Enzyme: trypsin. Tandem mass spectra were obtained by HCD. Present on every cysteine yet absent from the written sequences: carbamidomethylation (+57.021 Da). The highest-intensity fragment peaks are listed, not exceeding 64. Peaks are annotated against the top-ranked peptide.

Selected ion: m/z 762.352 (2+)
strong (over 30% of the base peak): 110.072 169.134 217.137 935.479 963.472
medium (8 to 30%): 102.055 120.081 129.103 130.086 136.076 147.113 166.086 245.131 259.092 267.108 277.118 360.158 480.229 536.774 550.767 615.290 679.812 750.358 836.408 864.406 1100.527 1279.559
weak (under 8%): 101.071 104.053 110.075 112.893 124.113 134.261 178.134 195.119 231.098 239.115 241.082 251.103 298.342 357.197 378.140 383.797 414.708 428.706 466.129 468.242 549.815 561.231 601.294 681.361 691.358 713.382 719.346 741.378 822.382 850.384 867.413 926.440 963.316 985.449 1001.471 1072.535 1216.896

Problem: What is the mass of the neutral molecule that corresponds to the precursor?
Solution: Neutral mass: 1522.689 Da; formula: (m/z − 1.00728) × 2.

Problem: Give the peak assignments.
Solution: 166.086 is y1, 561.231 is y4, 1001.471 is y8, 1279.559 is y10, 245.131 is b2, 360.158 is b3, 750.358 is b6, 864.406 is b7, 963.472 is b8, 1100.527 is b9, 550.767 is b9++, 615.290 is b10++, 679.812 is b11++, 277.118 is y2-H2O, 217.137 is a2, 836.408 is a7, 935.479 is a8, 1072.535 is a9, 231.098 is internal EE-CO, 239.115 is internal HE-CO, 241.082 is internal EE-H2O, 259.092 is internal EE, 267.108 is internal HE, 102.055 is imm(E), 104.053 is imm(M), 110.072 is imm(H), 120.081 is imm(F), 136.076 is imm(Y)

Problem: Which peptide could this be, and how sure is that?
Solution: LMDYARNVHEEF
Confidence: almost certain, 99%

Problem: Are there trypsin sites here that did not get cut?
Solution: The peptide has 1, after R6.